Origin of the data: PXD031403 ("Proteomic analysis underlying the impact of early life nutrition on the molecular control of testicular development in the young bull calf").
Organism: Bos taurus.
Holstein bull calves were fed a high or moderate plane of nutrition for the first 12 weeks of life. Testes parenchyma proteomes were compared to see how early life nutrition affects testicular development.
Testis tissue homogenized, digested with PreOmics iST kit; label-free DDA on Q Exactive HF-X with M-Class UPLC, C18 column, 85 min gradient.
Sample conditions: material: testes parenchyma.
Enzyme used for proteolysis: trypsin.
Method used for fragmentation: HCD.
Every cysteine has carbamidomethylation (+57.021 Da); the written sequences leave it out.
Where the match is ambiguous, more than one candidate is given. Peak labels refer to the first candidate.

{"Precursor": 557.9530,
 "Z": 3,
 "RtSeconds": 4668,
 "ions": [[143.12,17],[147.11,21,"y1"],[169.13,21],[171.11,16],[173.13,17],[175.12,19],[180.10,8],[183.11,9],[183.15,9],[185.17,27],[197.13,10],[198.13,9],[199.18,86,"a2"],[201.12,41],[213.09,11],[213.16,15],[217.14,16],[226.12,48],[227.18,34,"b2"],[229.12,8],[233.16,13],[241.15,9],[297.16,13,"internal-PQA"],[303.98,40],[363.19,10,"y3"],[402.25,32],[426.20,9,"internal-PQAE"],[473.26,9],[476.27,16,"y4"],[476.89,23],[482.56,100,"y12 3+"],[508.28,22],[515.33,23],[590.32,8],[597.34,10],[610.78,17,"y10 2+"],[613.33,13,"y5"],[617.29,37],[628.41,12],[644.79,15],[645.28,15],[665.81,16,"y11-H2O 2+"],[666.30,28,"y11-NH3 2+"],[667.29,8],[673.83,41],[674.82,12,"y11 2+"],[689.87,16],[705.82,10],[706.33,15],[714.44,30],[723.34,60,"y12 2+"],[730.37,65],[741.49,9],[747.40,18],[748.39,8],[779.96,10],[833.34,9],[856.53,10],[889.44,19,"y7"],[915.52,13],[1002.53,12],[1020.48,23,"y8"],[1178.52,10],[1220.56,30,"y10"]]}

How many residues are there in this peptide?
The peptide is 14 residues long.

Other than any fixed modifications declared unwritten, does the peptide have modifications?
The answer is no.

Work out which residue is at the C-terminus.
The residue is lysine (K).

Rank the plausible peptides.
#1 LLPQAEMFEHLSEK: 99%